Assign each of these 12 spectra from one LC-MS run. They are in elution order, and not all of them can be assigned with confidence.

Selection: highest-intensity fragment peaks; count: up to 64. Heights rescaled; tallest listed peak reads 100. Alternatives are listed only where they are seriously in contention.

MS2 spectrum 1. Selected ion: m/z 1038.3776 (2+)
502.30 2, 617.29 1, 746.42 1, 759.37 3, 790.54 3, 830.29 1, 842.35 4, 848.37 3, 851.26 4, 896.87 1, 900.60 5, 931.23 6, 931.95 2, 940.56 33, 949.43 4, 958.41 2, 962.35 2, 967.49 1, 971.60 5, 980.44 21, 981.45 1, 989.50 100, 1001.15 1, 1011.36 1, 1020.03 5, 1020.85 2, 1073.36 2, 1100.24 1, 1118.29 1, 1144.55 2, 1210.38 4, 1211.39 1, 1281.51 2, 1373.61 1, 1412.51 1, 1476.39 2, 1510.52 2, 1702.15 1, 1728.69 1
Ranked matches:
1) IYSSDS[Phospho]DEGS[Phospho]EEDKAQR, 50%
2) IYS[Phospho]SDSDEGS[Phospho]EEDKAQR, 20%
3) IYSS[Phospho]DSDEGS[Phospho]EEDKAQR, 15%
4) IYS[Phospho]SDS[Phospho]DEGSEEDKAQR, 5%
The fragments leave the site open.
Labelled peaks (first sequence): y4 = 502.30 | y6 = 746.42 | y12 = 1510.52 | y15 2+ = 900.60 | b7 = 848.37 | y10-H2O = 1210.38 | y12-H3PO4 = 1412.51 | y15-H3PO4 2+ = 851.26 | b13-H3PO4 = 1476.39 | a8 = 949.43 | parent-H3PO4 2+ = 989.50

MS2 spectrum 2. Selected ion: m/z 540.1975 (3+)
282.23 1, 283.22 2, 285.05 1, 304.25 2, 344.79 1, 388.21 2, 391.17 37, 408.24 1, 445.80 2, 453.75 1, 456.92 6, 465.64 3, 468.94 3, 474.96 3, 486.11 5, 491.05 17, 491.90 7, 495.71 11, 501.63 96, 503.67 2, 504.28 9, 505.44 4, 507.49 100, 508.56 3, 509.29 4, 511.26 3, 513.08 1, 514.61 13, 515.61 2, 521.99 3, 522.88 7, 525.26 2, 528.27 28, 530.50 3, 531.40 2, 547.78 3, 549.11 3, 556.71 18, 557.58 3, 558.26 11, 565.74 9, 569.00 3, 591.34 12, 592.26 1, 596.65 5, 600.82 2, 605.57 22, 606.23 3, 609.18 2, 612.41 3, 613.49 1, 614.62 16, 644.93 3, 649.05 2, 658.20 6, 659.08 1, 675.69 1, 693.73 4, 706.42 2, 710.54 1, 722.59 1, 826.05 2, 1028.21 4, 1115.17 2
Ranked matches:
1) RYSGS[Phospho]DS[Phospho]DSISER, 55%
2) RYS[Phospho]GS[Phospho]DSDSISER, 15%
3) RYS[Phospho]GSDS[Phospho]DSISER, 15%
4) RY[Phospho]SGSDS[Phospho]DSISER, 10%
The fragments leave the site open.
Labelled peaks (first sequence): y2 = 304.25 | y3 = 391.17 | y4 = 504.28 | y5 = 591.34 | y6 = 706.42 | b8 = 1028.21 | b8 2+ = 514.61 | b9 2+ = 558.26 | b10 2+ = 614.62 | b11 2+ = 658.20 | b8-H3PO4 2+ = 465.64 | b9-H3PO4 2+ = 509.29 | b10-H3PO4 2+ = 565.74 | b10-H2O 2+ = 605.57 | parent-H3PO4 3+ = 507.49 | y4 M+1 = 505.44 | y5 M+1 = 592.26

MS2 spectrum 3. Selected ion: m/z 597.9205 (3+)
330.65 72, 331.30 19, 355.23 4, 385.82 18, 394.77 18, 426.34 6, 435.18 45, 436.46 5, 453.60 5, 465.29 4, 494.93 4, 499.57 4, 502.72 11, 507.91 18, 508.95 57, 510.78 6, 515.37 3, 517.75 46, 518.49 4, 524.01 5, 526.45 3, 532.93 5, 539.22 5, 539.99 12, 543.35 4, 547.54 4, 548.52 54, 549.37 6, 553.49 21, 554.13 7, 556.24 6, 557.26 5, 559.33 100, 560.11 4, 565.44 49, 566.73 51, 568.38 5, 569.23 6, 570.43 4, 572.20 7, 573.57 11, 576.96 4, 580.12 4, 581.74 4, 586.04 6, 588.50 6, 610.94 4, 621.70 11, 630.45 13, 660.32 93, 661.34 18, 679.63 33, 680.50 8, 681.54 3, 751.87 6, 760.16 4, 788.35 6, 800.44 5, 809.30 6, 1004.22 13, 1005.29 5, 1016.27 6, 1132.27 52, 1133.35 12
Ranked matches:
1) RTS[Phospho]VSS[Phospho]PEQPQPYR, 40%
2) RT[Phospho]SVSS[Phospho]PEQPQPYR, 35%
3) RTSVS[Phospho]S[Phospho]PEQPQPYR, 15%
The fragments leave the site open.
Labelled peaks (first sequence): y3 = 435.18 | y5 = 660.32 | y5 2+ = 330.65 | y6 = 788.35 | y6 2+ = 394.77 | y8 2+ = 507.91 | b4 = 524.01 | b8 = 1004.22 | b8 2+ = 502.72 | b9 = 1132.27 | b9 2+ = 566.73 | b11 2+ = 679.63 | b8-H3PO4 2+ = 453.60 | b9-H3PO4 2+ = 517.75 | b11-H3PO4 2+ = 630.45 | parent-H3PO4 3+ = 565.44 | y5 M+1 = 661.34 | b8 M+1 = 1005.29 | b9 M+1 = 1133.35

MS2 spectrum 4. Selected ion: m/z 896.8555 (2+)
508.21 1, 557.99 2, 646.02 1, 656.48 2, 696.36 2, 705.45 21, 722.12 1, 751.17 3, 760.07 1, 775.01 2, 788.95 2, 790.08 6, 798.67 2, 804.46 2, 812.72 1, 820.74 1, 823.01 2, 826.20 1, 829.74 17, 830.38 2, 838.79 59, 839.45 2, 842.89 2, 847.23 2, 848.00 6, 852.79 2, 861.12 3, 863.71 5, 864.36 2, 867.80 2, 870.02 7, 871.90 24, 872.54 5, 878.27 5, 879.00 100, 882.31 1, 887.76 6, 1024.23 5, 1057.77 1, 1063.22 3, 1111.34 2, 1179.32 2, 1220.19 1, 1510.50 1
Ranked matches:
1) ESS[Phospho]PSNS[Phospho]PSPQGFRR, 55%
2) ESS[Phospho]PSNSPS[Phospho]PQGFRR, 25%
3) ESS[Phospho]PS[Phospho]NSPSPQGFRR, 10%
The fragments leave the site open.
Labelled peaks (first sequence): y9 = 1111.34 | y12 2+ = 705.45 | y7-NH3 = 830.38 | y12-H3PO4 2+ = 656.48 | b7-H3PO4 = 751.17 | parent-H2O 2+ = 887.76

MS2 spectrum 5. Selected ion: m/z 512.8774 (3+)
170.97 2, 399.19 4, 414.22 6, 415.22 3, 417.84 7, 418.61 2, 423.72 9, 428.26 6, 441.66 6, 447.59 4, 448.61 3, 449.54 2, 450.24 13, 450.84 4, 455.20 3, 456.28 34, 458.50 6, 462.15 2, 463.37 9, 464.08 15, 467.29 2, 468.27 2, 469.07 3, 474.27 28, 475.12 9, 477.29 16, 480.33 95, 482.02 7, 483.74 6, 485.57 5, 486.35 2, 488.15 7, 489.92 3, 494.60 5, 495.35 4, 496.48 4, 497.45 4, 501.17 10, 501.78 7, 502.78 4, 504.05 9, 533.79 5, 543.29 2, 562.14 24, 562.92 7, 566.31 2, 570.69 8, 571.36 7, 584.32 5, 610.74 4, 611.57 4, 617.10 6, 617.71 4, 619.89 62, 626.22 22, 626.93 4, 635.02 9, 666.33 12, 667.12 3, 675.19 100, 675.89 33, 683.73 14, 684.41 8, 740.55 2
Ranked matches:
1) GLQDGLRS[Phospho]SSNS[Phospho]R, 40%
2) GLQDGLRSS[Phospho]SNS[Phospho]R, 20%
3) GLQDGLRS[Phospho]SS[Phospho]NSR, 15%
4) GLQDGLRSS[Phospho]S[Phospho]NSR, 10%
The fragments leave the site open.
Labelled peaks (first sequence): y3 = 456.28 | y4 = 543.29 | y7 2+ = 477.29 | y9 2+ = 562.14 | y10 2+ = 619.89 | y11 2+ = 683.73 | b2 = 170.97 | b4 = 414.22 | b6 = 584.32 | y10-H3PO4 2+ = 570.69 | y11-H3PO4 2+ = 635.02 | parent-H3PO4 3+ = 480.33

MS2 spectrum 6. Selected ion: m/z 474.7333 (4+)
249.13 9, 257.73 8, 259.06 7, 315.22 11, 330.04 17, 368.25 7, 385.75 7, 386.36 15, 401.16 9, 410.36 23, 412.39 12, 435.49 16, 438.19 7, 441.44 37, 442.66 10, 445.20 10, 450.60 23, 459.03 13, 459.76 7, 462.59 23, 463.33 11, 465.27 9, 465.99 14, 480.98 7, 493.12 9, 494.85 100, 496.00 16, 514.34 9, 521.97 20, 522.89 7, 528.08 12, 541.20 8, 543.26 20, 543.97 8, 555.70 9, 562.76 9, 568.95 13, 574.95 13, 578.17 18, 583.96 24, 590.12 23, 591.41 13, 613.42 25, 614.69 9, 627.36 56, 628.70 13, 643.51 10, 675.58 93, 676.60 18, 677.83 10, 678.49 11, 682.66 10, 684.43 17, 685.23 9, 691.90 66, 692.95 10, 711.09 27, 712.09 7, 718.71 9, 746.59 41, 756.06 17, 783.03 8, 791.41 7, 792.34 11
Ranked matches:
1) S[Phospho]EAAPAAPAAAPPAEKAPAK, 90%
Elemental formula: C80H131N22O29P
Labelled peaks: y3 = 315.22 | y4 = 386.36 | y5 = 514.34 | y6 = 643.51 | b11 2+ = 494.85 | b14 2+ = 627.36 | b15 2+ = 691.90 | b5-H3PO4 = 438.19 | b10-H3PO4 2+ = 410.36 | b12 2+ or b13-H3PO4 2+ = 543.26 | b16 2+ or y17-H2O 2+ = 756.06

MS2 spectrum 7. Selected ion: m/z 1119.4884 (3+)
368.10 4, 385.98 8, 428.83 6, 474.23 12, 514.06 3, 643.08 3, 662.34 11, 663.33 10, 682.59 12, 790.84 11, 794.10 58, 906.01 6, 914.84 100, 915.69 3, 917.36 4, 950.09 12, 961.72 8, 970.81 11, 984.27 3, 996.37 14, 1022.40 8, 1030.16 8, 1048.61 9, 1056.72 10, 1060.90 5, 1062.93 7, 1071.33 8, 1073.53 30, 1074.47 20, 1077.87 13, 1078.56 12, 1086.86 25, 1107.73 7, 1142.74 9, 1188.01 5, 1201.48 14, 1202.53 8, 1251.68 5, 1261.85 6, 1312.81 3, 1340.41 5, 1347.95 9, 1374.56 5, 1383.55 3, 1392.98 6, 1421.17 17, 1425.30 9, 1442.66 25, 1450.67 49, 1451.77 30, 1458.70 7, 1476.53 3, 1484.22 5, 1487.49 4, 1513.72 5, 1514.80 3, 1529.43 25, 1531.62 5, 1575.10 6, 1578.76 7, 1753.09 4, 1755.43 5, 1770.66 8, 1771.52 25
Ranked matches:
1) IGEHYQQVFNGLSILAS[Phospho]FASS[Phospho]DDPYQGPR, 25%
2) IGEHYQQVFNGLS[Phospho]ILASFASS[Phospho]DDPYQGPR, 20%
3) IGEHYQQVFNGLSILAS[Phospho]FASSDDPY[Phospho]QGPR, 10%
4) IGEHYQQVFNGLSILAS[Phospho]FAS[Phospho]SDDPYQGPR, 10%
The fragments leave the site open.
Labelled peaks (first sequence): y8 2+ = 474.23 | y10 = 1201.48 | y15 = 1770.66 | y19 2+ = 1071.33 | y26 2+ = 1529.43 | b7 2+ = 428.83 | b14 2+ = 794.10 | b19 2+ = 1078.56 | b25 2+ = 1450.67 | y19-H3PO4 2+ = 1022.40 | b20-H3PO4 2+ = 1073.53 | parent-H3PO4 3+ = 1086.86 | y10 M+1 = 1202.53

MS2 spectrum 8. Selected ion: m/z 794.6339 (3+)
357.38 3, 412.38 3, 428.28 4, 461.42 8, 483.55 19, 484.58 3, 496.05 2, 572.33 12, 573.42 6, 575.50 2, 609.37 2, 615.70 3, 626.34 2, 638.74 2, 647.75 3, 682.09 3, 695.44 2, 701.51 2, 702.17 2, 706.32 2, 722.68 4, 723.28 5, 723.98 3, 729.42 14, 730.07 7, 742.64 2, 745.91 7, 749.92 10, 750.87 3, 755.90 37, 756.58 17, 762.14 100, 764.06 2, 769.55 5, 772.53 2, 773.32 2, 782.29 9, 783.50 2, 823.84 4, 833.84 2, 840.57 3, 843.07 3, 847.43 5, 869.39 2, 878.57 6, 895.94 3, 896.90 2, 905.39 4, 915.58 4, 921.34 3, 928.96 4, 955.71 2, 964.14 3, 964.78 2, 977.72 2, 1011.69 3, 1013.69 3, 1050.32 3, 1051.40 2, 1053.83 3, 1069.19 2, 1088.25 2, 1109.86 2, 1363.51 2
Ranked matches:
1) SGSEDEMKDADES[Phospho]PGS[Phospho]GDAPLK, 90%
Elemental formula: C88H142N24O47P2S
Labelled peaks: y3 = 357.38 | y4 = 428.28 | y9 = 921.34 | y9 2+ = 461.42 | y11 2+ = 609.37 | y15 2+ = 823.84 | b10 = 1050.32 | b12 2+ = 647.75 | y9-H3PO4 2+ = 412.38 | y16-H3PO4 2+ = 840.57 | b13-H3PO4 = 1363.51 | b16-H3PO4 2+ = 843.07 | b18-H3PO4 2+ = 928.96 | parent-H3PO4 3+ = 762.14 | b10 M+1 = 1051.40

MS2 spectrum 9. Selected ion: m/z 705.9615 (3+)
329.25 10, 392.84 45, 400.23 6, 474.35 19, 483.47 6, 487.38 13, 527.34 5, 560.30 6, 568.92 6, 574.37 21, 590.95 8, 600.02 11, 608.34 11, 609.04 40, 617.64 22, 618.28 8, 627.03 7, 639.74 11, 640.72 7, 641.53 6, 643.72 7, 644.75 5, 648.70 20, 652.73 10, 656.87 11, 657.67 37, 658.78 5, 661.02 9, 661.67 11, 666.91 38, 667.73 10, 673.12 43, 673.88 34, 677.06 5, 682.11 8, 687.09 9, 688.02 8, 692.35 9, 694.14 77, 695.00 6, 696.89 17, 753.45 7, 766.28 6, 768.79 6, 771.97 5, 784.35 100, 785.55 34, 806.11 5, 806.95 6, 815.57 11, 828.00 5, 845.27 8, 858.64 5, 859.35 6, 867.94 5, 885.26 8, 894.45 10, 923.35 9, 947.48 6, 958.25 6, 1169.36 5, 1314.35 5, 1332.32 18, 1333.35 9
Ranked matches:
1) SRS[Phospho]SSVGSS[Phospho]SSYPISSAGPR, 10%
2) SRSS[Phospho]SVGSS[Phospho]SSYPISSAGPR, 10%
3) SRSSS[Phospho]VGSS[Phospho]SSYPISSAGPR, 10%
4) SRSSSVGS[Phospho]S[Phospho]SSYPISSAGPR, 10%
The fragments leave the site open.
Labelled peaks (first sequence): y3 = 329.25 | y5 = 487.38 | y6 = 574.37 | y8 = 784.35 | y8 2+ = 392.84 | y9 = 947.48 | y9 2+ = 474.35 | y19 3+ = 677.06 | b11 = 1169.36 | b12 = 1332.32 | b12 2+ = 666.91 | b14 2+ = 771.97 | b15 2+ = 815.57 | b17 2+ = 894.45 | b18 2+ = 923.35 | b12-H2O = 1314.35 | b12-H3PO4 2+ = 617.64 | b12-H2O 2+ = 657.67 | b17-H3PO4 2+ = 845.27 | b17-H2O 2+ = 885.26 | parent-H3PO4 3+ = 673.12 | b12 M+1 = 1333.35

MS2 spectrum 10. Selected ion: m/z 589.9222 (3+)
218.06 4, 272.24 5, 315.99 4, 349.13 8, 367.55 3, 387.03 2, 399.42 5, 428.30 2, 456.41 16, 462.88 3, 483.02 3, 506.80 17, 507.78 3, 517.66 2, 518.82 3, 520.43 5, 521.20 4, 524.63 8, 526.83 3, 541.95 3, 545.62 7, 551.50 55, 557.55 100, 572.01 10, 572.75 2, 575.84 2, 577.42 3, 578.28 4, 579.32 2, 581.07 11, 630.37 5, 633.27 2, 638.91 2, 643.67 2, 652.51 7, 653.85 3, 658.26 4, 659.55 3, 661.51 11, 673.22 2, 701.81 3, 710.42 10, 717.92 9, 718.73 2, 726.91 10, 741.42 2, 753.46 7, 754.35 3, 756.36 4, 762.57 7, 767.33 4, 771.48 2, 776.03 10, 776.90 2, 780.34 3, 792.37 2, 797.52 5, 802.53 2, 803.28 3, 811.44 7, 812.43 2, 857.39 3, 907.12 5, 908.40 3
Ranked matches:
1) HPPGS[Phospho]SITNS[Phospho]PALMAK, 65%
2) HPPGSS[Phospho]ITNS[Phospho]PALMAK, 30%
The fragments leave the site open.
Labelled peaks (first sequence): y2 = 218.06 | y3 = 349.13 | y6 = 630.37 | y8 2+ = 456.41 | y9 2+ = 506.80 | b7 = 756.36 | b8 = 857.39 | b13 2+ = 710.42 | b14 2+ = 776.03 | b7-H3PO4 = 658.26 | b13-H3PO4 2+ = 661.51 | b14-H3PO4 2+ = 726.91 | b15-H3PO4 2+ = 762.57 | parent-H3PO4 3+ = 557.55

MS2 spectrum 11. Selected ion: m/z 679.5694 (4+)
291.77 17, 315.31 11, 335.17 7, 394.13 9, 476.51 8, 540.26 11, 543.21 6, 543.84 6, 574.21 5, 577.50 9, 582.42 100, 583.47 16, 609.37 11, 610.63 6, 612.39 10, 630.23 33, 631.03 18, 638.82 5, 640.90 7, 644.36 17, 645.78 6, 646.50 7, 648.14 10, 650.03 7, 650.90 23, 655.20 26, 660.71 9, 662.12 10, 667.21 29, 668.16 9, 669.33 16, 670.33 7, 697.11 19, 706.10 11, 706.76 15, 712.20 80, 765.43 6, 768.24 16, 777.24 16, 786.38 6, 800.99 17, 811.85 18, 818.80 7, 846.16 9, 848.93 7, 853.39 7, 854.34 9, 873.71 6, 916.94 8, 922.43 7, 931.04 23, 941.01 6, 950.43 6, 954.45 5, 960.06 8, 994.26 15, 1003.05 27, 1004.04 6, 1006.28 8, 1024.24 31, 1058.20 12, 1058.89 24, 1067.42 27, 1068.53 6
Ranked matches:
1) KPPAPPS[Phospho]PVQSQS[Phospho]PSTNWSPAVPAK, 60%
2) KPPAPPS[Phospho]PVQSQSPS[Phospho]TNWSPAVPAK, 15%
3) KPPAPPS[Phospho]PVQS[Phospho]QSPSTNWSPAVPAK, 5%
The fragments leave the site open.
Labelled peaks (first sequence): y3 = 315.31 | y6 = 582.42 | y6 2+ = 291.77 | y7 = 669.33 | y15 2+ = 818.80 | b4 = 394.13 | b9 2+ = 476.51 | b10 2+ = 540.26 | b12 2+ = 648.14 | b17 2+ = 931.04 | b18 2+ = 1024.24 | b9-H3PO4 = 853.39 | b12-H2O 2+ = 638.82 | b19 2+ or b20-H3PO4 2+ = 1067.42 | parent-H3PO4 4+ = 655.20 | y6 M+1 = 583.47 | y7 M+1 = 670.33

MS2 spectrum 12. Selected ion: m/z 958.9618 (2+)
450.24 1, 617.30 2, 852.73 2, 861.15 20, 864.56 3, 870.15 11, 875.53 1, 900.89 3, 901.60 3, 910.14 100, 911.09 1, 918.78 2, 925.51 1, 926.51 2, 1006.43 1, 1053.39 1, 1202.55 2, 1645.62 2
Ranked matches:
1) [Gln->pyro-Glu]-QRS[Phospho]LS[Phospho]PVAAPPLREPR, 90%
Elemental formula: C77H131N25O28P2
Labelled peaks: y7 = 864.56 | y11 = 1202.55 | b9 = 1053.39 | b14 = 1645.62 | b4-H3PO4 = 450.24 | b5-H3PO4 = 617.30 | parent-H3PO4 2+ = 910.14

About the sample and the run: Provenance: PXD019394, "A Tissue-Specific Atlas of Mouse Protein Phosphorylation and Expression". The sample comes from Mus musculus. Sample details: run type: fraction series; material: testis; extract: phosphopeptides, SCX-IMAC enrichment; fraction: 6. enzyme=trypsin. Fragmentation: CID; instrument: LTQ Orbitrap. Expect fragment mass errors of up to 0.5 m/z.